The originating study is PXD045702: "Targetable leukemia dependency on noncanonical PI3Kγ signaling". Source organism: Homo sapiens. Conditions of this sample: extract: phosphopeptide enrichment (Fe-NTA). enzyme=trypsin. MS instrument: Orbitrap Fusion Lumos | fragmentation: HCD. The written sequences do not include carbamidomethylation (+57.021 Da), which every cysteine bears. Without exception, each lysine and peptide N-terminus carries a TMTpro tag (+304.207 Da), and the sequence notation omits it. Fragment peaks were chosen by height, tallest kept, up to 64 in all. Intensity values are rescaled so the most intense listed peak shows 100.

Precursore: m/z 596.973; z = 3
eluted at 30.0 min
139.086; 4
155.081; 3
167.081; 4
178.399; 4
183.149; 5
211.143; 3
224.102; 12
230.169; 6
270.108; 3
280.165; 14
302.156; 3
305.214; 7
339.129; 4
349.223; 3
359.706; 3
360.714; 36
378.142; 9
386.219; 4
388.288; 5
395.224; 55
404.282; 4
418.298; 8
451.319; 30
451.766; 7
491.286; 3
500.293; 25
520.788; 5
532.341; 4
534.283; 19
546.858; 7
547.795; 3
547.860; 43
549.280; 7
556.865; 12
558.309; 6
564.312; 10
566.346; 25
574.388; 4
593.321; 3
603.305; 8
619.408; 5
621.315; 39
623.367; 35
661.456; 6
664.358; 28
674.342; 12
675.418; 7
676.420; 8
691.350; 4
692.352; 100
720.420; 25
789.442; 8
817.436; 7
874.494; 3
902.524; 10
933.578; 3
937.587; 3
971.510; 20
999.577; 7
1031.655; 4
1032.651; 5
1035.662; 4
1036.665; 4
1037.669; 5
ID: GGDSAPLS[Phospho]PGDK
Conf.: 99%
Mods: phosphorylation on S8; Molecular formula: C61[13C]14H124N15[15N]4O28P; Cleavages seen: 7 of 11; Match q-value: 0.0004; Source protein: Rho guanine nucleotide exchange factor 40 (ARHGEF40, Q8TER5); Protein positions: 394-405; Precursor neutral mass: 1787.897 Da
Peak identities:
155.081,internal-PG
183.149,internal-PL-CO
211.143,internal-PL
270.108,internal-PGD
305.214,tag ion
360.714,y4++
378.142,internal-PLS[Phospho]
395.224,y5-H3PO4++
451.319,y1
451.766,y6-H3PO4++
500.293,y7-H3PO4++
534.283,b3
549.280,y7++
564.312,p-H3PO4+++
566.346,y2
593.321,a4
603.305,b4-H2O
621.315,b4
623.367,y3
664.358,a5
674.342,b5-H2O
692.352,b5
720.420,y4
789.442,y5-H3PO4
902.524,y6-H3PO4
971.510,b8-H3PO4
999.577,y7-H3PO4